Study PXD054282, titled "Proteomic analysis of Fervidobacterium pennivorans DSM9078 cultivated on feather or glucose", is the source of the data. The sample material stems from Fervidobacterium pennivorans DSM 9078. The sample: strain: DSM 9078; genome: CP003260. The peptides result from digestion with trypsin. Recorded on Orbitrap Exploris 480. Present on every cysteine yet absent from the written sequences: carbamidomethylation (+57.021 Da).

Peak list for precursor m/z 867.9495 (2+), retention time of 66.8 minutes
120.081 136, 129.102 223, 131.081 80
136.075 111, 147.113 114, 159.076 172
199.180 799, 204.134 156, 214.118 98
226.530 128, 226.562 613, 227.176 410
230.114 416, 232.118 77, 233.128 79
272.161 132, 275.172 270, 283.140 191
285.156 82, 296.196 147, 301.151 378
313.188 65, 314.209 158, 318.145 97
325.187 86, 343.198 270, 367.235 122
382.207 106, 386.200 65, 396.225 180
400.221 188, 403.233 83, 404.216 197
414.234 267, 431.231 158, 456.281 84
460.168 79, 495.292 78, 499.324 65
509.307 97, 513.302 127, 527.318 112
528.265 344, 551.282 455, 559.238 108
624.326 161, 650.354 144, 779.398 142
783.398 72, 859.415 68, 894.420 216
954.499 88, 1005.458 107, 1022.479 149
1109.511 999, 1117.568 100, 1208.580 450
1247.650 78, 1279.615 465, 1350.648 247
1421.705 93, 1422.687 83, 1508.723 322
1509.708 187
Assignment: LISAAAVSQDEVFEAGK (confidence 99%)
Modifications: none; Chemical formula: C76H123N19O27; Monoisotopic mass: 1733.8836 Da; Matched intensity: 68%; Bonds covered: 15 of 16; Protein match: Tryptophan synthase beta chain (trpB, H9UCU6); Organism: Fervidobacterium pennivorans; Order not shown by the fragments: none
Identified fragments:
120.081 136 [Imm-F], 129.102 223 [y1-18], 131.081 80 [SA-28 internal]
136.075 111 [n/a], 147.113 114 [y1], 159.076 172 [SA internal]
199.180 799 [a2], 204.134 156 [y2], 214.118 98 [AAA internal]
226.530 128 [n/a], 226.562 613 [n/a], 227.176 410 [b2]
230.114 416 [SAA internal], 232.118 77 [n/a], 233.128 79 [n/a]
272.161 132 [ISA internal], 275.172 270 [y3], 283.140 191 [n/a]
285.156 82 [n/a], 296.196 147 [b3-18], 301.151 378 [SAAA internal]
313.188 65 [AAAV internal], 314.209 158 [b3], 318.145 97 [n/a]
325.187 86 [n/a], 343.198 270 [ISAA internal], 367.235 122 [b4-18]
382.207 106 [n/a], 386.200 65 [y4-18], 396.225 180 [n/a]
400.221 188 [n/a], 403.233 83 [n/a], 404.216 197 [y4]
414.234 267 [n/a], 431.231 158 [n/a], 456.281 84 [b5]
460.168 79 [SQDE internal], 495.292 78 [n/a], 499.324 65 [a6]
509.307 97 [b6-18], 513.302 127 [n/a], 527.318 112 [b6]
528.265 344 [n/a], 551.282 455 [y5], 559.238 108 [n/a]
624.326 161 [n/a], 650.354 144 [y6], 779.398 142 [y7]
783.398 72 [n/a], 859.415 68 [n/a], 894.420 216 [y8]
954.499 88 [n/a], 1005.458 107 [y9-17], 1022.479 149 [y9]
1109.511 999 [y10], 1117.568 100 [n/a], 1208.580 450 [y11]
1247.650 78 [n/a], 1279.615 465 [y12], 1350.648 247 [y13]
1421.705 93 [n/a], 1422.687 83 [n/a], 1508.723 322 [y15]
1509.708 187 [n/a]